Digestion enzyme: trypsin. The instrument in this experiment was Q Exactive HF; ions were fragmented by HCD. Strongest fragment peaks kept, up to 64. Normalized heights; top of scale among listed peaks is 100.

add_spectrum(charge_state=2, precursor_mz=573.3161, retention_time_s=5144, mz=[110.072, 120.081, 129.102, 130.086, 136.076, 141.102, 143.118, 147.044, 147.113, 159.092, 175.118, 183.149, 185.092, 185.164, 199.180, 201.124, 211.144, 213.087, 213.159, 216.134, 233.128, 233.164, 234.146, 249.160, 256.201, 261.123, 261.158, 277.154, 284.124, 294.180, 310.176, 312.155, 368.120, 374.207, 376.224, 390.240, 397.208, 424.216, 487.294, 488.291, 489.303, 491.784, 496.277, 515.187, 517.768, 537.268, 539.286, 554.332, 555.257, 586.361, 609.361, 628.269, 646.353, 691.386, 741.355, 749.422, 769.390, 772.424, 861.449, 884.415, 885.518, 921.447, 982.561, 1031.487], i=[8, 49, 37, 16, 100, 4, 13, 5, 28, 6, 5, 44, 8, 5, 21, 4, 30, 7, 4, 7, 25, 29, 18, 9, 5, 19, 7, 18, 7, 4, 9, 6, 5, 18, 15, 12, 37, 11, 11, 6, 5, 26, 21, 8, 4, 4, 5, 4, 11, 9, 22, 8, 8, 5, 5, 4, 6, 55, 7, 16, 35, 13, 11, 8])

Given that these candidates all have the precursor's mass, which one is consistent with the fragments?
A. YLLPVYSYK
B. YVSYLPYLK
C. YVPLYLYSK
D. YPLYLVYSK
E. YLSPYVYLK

It is D, YPLYLVYSK. The b and y ion matches total 10 for A, 3 for B, 6 for C, 12 for D and 4 for E.

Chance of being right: 99%
Marked peaks:
136.08  imm(Y)
772.42  y6+
183.15  PL-CO internal
129.10  y1-H2O+
397.21  y3+
211.14  PL internal
147.11  y1+
491.78  y8++
233.13  a2+
609.36  y5+
496.28  y4+
261.12  b2+
234.15  y2+
277.15  LY internal
374.21  b3+
130.09  y1-NH3+
376.22  YLV internal
390.24  LYL internal
487.29  PLYL internal
982.56  y8+
586.36  PLYLV internal
249.16  LY-CO internal
216.13  y2-H2O+
539.29  YLVY internal
185.16  LV-CO internal
749.42  b6+
213.16  LV internal
537.27  b4+